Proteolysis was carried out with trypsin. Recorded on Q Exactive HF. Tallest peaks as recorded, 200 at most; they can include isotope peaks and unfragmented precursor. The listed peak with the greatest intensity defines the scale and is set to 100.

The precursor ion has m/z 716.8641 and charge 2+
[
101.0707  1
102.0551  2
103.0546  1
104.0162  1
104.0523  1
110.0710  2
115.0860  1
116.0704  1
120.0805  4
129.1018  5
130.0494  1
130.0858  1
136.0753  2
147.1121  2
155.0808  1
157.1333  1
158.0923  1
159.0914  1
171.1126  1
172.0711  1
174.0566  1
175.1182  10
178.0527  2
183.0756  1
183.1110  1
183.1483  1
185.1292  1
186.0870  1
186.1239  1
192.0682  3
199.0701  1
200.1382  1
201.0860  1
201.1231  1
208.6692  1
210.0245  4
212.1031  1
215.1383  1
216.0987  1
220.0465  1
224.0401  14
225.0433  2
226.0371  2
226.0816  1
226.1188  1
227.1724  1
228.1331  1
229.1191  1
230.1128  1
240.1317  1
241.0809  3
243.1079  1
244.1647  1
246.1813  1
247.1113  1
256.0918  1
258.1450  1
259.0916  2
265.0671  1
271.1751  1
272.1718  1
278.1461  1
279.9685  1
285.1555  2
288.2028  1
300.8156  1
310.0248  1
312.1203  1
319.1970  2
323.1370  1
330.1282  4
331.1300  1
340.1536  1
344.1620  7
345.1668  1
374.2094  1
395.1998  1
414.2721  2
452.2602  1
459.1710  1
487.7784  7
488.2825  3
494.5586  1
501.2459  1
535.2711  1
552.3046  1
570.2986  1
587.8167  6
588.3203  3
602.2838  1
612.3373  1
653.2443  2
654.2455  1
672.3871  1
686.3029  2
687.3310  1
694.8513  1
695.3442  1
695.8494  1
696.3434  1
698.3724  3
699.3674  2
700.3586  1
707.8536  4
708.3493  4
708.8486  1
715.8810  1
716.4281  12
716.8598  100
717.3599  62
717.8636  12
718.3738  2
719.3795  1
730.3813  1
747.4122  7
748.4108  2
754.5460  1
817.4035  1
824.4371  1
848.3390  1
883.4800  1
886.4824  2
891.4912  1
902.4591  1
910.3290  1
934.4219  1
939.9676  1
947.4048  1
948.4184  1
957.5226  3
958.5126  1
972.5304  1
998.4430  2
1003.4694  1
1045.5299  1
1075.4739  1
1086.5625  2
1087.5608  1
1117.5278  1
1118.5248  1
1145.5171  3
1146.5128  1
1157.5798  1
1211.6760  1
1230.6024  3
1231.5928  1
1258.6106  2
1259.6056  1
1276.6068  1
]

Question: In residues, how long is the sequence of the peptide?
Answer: 12 amino acid residues.

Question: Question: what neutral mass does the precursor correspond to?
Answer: Subtract 1.00728 from the m/z and multiply the result by 2: 1431.714 Da.

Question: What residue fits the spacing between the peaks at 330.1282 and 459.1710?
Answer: The gap equals 129.0428 and corresponds to glutamate (E), which has a residue mass of 129.0426.

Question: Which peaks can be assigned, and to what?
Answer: 102.0551 [a1], 120.0805 [immonium F], 130.0494 [b1], 158.0923 [y1-NH3], 175.1182 [y1], 183.0756 [internal-EA-H2O], 201.0860 [internal-EA], 216.0987 [internal-TN], 241.0809 [b2-H2O], 259.0916 [b2], 271.1751 [y2-NH3], 288.2028 [y2], 312.1203 [b3-H2O], 330.1282 [b3], 331.1300 [b3 isotope], 374.2094 [y6 2+], 452.2602 [y7 2+], 459.1710 [b4], 487.7784 [y8 2+], 488.2825 [y8 2+ isotope], 552.3046 [y9 2+], 587.8167 [y10 2+], 588.3203 [y10 2+ isotope], 686.3029 [b6], 707.8536 [prec-H2O 2+], 708.3493 [prec-NH3 2+], 708.8486 [prec-NH3 2+ isotope], 716.8598 [prec 2+], 717.3599 [prec 2+ isotope], 717.8636 [prec 2+ 2nd isotope], 730.3813 [y6-NH3], 747.4122 [y6], 748.4108 [y6 isotope], 886.4824 [y7-NH3], 957.5226 [y8-NH3], 998.4430 [b9], 1086.5625 [y9-NH3], 1087.5608 [y9-NH3 isotope], 1117.5278 [a10], 1118.5248 [a10 isotope], 1145.5171 [b10], 1146.5128 [b10 isotope], 1230.6024 [a11], 1258.6106 [b11], 1259.6056 [b11 isotope]

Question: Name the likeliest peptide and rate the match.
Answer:
1. (+42.01)-SEAEARPTNFIR	confident, 99%

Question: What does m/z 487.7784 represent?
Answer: That peak, m/z 487.7784, is y8 2+: the last 8 residues (ARPTNFIR), charge 2+.

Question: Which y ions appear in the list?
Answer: y1, y2, y6, y7, y8, y9 and y10.

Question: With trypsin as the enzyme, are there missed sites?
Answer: Zero missed sites.